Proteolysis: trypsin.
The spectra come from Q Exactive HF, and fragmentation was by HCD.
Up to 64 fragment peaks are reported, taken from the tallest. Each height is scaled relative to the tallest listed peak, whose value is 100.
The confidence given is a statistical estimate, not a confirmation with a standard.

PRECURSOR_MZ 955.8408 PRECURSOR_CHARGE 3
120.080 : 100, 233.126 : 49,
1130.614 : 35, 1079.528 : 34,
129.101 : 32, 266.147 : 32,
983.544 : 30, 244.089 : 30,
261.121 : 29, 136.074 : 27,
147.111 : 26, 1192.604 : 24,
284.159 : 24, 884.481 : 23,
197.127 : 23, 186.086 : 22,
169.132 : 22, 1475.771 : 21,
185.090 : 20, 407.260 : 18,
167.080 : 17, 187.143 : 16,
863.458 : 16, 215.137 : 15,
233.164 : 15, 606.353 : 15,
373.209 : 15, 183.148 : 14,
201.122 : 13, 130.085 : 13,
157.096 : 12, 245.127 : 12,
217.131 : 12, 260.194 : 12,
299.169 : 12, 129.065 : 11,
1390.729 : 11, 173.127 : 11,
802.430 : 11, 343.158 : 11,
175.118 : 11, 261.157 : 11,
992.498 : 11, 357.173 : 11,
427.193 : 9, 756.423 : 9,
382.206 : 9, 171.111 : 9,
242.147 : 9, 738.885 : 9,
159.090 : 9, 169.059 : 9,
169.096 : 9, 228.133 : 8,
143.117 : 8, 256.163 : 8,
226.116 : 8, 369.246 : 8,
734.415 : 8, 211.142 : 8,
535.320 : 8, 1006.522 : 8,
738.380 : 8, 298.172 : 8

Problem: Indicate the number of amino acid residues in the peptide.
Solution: Its length is 25 residues.

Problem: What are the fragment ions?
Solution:
y1+: 147.11
y2+: 260.19
y3+: 407.26
y4+: 535.32
y5+: 606.35
y6+: 734.42
y7+: 863.46
y8+: 992.50
y9+: 1079.53
y10+: 1192.60
y13+: 1475.77
y13++: 738.38
b7+: 756.42
b8+: 884.48
b9+: 983.54
b10+: 1130.61
b12+: 1390.73
y1-H2O+: 129.10
y1-NH3+: 130.09
b2-NH3+: 169.10
int(PS-CO): 157.10
int(PS-H2O): 167.08
int(LS-CO): 173.13
int(PS): 185.09
int(GQ): 186.09
int(LT-CO): 187.14
int(LT-H2O): 197.13
int(LS): 201.12
int(LT): 215.14
int(FP-CO): 217.13
int(QV): 228.13
int(PY-CO): 233.13
int(FL-CO): 233.16
int(QL): 242.15
int(DQ): 244.09
int(FP): 245.13
int(PY): 261.12
int(FL): 261.16
int(PSV-H2O): 266.15
int(PSV): 284.16
int(GQL): 299.17
int(DQV): 343.16
int(IDQ): 357.17
immonium F: 120.08
immonium Y: 136.07
y13++ iso1: 738.89

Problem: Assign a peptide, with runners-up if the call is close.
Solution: KGQLTIDQVFPYPSVLSEEQAQFLK, probability 99%

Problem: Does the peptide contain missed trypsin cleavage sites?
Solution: 1 missed, following K1.